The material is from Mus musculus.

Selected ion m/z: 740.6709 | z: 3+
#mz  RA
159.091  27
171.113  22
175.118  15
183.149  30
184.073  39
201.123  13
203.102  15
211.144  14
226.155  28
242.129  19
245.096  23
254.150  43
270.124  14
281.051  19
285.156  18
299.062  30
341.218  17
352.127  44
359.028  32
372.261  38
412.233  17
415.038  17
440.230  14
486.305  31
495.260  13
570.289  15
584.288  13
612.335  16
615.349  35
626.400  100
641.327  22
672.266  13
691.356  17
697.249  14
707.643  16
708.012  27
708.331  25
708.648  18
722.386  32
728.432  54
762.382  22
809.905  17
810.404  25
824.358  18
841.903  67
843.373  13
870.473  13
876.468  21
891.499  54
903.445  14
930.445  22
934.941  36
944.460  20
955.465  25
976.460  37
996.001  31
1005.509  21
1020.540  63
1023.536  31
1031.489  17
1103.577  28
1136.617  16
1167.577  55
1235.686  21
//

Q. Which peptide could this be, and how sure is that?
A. GIT(ph)WGEDTLM(ox)EYLENPKK
P(correct): 0.99
Next best: none found

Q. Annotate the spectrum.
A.
841.903 → y14^2
1020.540 → y8
1167.577 → y9
728.432 → y6
891.499 → y7
352.127 → b3
254.150 → b3-H3PO4
372.261 → y3
976.460 → y16-H3PO4^2
934.941 → y15^2
615.349 → y5
486.305 → y4
226.155 → internal PK
1103.577 → y9-CH4SO
159.091 → imm(W)
708.012 → parent-H3PO4^3
810.404 → y14-CH4SO^2 M+1
955.465 → b9-H3PO4
171.113 → b2
809.905 → y14-CH4SO^2
691.356 → y11^2
440.230 → b4-H3PO4
584.288 → y9^2

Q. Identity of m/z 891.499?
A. The ion y7 gives the peak at m/z 891.499; it corresponds to the last 7 residues (YLENPKK), charge 1+.

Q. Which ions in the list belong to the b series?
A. b2 and b3.